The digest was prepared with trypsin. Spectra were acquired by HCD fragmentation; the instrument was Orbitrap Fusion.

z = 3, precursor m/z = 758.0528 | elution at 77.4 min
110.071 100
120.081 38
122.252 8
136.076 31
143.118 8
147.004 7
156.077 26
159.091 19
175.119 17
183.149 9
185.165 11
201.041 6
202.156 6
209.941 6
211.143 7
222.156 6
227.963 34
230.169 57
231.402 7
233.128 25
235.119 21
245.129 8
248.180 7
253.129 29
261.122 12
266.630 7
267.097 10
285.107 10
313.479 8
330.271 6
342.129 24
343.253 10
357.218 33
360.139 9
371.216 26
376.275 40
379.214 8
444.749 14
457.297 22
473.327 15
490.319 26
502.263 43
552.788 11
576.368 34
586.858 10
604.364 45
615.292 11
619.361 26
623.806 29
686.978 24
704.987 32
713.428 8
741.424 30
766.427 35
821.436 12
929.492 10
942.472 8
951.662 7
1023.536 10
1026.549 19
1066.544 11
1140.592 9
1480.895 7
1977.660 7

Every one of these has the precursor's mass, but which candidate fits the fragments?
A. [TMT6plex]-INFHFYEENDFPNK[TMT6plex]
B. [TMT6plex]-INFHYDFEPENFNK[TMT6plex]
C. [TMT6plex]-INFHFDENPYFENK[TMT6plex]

The answer is C, [TMT6plex]-INFHFDENPYFENK[TMT6plex].

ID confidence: 0.99
Peak annotations:
- 110.071: imm H
- 120.081: imm F
- 136.076: imm Y
- 230.169: cleaved tag
- 233.128: internal PY-CO
- 261.122: internal PY
- 343.253: b1
- 371.216: b4(2+)
- 376.275: y1
- 444.749: b5(2+)
- 457.297: b2
- 490.319: y2
- 502.263: b6(2+)
- 576.368: a3
- 604.364: b3
- 615.292: b8-NH3(2+)
- 619.361: y3
- 623.806: b8(2+)
- 713.428: a4
- 741.424: b4
- 766.427: y4
- 929.492: y5
- 1026.549: y6
- 1140.592: y7